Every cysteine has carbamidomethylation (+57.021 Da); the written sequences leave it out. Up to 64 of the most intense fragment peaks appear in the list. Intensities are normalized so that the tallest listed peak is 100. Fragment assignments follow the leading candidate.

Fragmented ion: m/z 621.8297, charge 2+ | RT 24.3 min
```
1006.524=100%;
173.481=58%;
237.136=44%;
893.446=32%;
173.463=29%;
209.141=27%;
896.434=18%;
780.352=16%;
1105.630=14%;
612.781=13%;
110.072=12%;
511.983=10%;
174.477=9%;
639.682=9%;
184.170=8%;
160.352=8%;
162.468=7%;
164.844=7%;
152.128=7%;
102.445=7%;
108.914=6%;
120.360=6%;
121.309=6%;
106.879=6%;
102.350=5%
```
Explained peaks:
y_7	780.352
y_8	893.446
y_9	1006.524
b_2	237.136
b_8	896.434
a_2	209.141
immonium H	110.072
Best match: HVILCTGDVTK (90%)
Chemical formula: C53H91N15O17S; Monoisotopic mass: 1241.6438 Da; Error: +0.8 ppm; Matched intensity: 54%; Cleavages seen: 4 of 10; Organism: Schizosaccharomyces japonicus; Measured neutral mass: 1241.645 Da; Residues the ladder does not order: H1-V2, C5-D8, V9-K11

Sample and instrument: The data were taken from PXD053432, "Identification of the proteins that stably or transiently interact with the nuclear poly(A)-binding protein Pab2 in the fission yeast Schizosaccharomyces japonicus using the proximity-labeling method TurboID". The sample under study is from Schizosaccharomyces japonicus. The study asks which proteins stably or transiently associate with the nuclear poly(A)-binding protein Pab2 in fission yeast Schizosaccharomyces japonicus, as part of work on Pab2's role in centromeric heterochromatin. Biotinylated proteins from a strain expressing Pab2-TurboID were compared with those from the untagged parental strain. Conditions of this sample: material: vegetative cells; genotype: parental strain (untagged); treatment: no bait (parental control); extract: streptavidin enrichment of biotinylated proteins. The enzyme used for digestion was trypsin. Fragment spectra were generated by HCD and measured on Orbitrap Fusion.